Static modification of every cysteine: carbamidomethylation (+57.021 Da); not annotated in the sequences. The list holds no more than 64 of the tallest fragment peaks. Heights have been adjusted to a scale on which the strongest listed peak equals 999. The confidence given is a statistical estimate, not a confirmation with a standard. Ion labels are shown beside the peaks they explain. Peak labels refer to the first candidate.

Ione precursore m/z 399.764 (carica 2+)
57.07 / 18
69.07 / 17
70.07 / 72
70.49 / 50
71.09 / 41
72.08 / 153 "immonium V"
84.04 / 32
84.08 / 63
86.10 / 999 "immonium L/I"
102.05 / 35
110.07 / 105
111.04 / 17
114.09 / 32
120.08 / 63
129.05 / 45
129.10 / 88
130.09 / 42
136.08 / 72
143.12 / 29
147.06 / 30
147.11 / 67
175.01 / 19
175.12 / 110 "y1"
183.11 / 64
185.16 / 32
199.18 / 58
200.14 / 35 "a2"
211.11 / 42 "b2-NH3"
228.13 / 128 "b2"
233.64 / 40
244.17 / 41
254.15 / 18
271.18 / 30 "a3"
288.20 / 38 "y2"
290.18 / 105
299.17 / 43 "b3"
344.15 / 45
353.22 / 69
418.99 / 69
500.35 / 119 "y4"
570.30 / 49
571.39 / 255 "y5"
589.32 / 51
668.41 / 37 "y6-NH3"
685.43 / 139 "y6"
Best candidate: LNAVLIR
Assignment confidence: 0.99
Competing matches: none
Modified residues: none
Molecular formula: C36H67N11O9
Calculated monoisotopic mass: 797.5123 Da
Backbone bonds with an ion: 5 of 6
Source protein: Rho guanine nucleotide exchange factor 11 (ARHGEF11, O15085)
Order taken from the database: V4-L5

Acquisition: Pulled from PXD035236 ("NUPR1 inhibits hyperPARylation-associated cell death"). The sample under study is from Homo sapiens. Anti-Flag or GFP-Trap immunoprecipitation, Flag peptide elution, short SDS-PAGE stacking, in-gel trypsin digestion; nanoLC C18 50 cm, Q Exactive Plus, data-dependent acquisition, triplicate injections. The digest was prepared with trypsin. Recorded with HCD fragmentation (instrument: Q Exactive Plus).